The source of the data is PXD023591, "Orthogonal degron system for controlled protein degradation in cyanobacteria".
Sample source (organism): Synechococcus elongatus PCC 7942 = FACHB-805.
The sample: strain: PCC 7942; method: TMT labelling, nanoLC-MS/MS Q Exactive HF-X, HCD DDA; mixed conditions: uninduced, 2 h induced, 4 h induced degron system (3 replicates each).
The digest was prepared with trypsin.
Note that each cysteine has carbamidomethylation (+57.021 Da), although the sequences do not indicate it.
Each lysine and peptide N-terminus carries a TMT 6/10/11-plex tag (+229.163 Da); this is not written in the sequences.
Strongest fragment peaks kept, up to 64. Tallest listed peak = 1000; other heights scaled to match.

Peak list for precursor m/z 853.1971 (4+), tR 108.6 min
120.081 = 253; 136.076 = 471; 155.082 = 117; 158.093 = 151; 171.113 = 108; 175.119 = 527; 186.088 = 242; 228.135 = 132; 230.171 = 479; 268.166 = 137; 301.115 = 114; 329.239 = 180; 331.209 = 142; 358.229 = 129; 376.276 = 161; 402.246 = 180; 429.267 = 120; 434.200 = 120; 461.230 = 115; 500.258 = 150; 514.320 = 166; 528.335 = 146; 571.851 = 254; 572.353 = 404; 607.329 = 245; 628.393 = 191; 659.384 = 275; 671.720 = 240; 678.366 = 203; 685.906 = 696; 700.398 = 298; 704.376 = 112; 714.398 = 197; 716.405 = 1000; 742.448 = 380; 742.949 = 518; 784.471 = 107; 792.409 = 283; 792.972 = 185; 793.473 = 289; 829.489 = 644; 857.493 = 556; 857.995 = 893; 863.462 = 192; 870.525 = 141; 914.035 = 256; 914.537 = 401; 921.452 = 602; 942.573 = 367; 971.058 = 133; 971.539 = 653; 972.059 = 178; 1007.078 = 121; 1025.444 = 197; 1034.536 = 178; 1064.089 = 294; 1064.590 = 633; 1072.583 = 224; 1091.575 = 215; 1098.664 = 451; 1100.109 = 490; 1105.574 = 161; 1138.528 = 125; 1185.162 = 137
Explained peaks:
y(9) 971.539
b(6) 921.452
y(1) 175.119
cleaved tag 230.171
immonium Y 136.076
b(5) 792.409
immonium F 120.081
b(3) 607.329
y(10) 1072.583
b(4) 678.366
b(1) 329.239
b(7) 1034.536
b(8) 1105.574
y(1)-NH3 158.093
y(3) 331.209
int. PGL 268.166
int. DAN 301.115
y(6) 704.376
Leading candidate: VYDANELASGQEVLFAACGITPGLLMEGVR
Estimated confidence: 90%
Modified residues: only the fixed ones | Molecular formula: C147[13C]4H242N37[15N]O47S2 | Calculated monoisotopic mass: 3408.7261 Da | Error: +9.7 ppm | Bond coverage: 12 of 29 | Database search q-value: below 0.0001